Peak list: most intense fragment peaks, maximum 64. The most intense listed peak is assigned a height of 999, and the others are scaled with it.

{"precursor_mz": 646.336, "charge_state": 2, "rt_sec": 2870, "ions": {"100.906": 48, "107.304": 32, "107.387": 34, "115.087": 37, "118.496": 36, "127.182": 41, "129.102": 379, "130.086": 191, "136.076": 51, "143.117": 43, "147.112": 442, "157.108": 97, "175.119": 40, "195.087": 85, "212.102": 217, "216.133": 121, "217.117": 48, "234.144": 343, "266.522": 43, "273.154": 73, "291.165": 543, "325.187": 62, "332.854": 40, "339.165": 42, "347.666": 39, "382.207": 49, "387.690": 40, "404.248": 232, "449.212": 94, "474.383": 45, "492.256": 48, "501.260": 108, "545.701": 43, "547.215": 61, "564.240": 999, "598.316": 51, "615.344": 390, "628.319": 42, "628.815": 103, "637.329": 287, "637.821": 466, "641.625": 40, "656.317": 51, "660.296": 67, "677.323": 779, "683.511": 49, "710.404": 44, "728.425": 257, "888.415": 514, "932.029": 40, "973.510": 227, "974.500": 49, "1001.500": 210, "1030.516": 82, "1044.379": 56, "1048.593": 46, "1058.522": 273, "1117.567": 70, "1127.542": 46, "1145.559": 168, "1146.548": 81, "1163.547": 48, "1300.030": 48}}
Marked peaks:
y(1)-H2O	129.10
y(1)-NH3	130.09
immonium Y	136.08
y(1)	147.11
internal PN	212.10
y(2)-H2O	216.13
y(2)-NH3	217.12
y(2)	234.14
y(3)-H2O	273.15
y(3)	291.17
internal IPN	325.19
b(5)++	339.17
internal PNLG	382.21
b(6)++	387.69
y(4)	404.25
b(3)	449.21
b(4)-NH3	547.22
b(4)	564.24
y(6)-NH3	598.32
y(6)	615.34
p-H2O++	637.33
p-NH3++	637.82
b(5)-NH3	660.30
b(5)	677.32
y(7)	728.43
b(7)	888.42
a(8)	973.51
b(8)	1001.50
b(9)	1058.52
b(10)-H2O	1127.54
b(10)	1145.56
Top hit: RYEDIPNLGSK - firm, 99%
Modifications: none
Chemical formula: C56H90N16O19
Share of listed intensity explained: 82%
Protein match: Complex III subunit 9 (Mp_7g03630, A0AAF6BVU0)
Residues: 57-67
Protein's organism: Marchantia polymorpha
Neutral mass: 1290.657 Da
Order not shown by the fragments: R1-E3

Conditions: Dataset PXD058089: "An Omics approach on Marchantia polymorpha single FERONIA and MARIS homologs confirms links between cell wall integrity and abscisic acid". Source species: Marchantia polymorpha. The sample: run type: fraction series; material: thallus with rhizoids; pooled conditions: Tak-1, Tak-2, Mpfer-1, Mpmri-1; extract: strong cation exchange fractionation; fraction: SCX fraction 8. Protease used: trypsin. Note that the data were acquired on Q Exactive Plus with HCD fragmentation.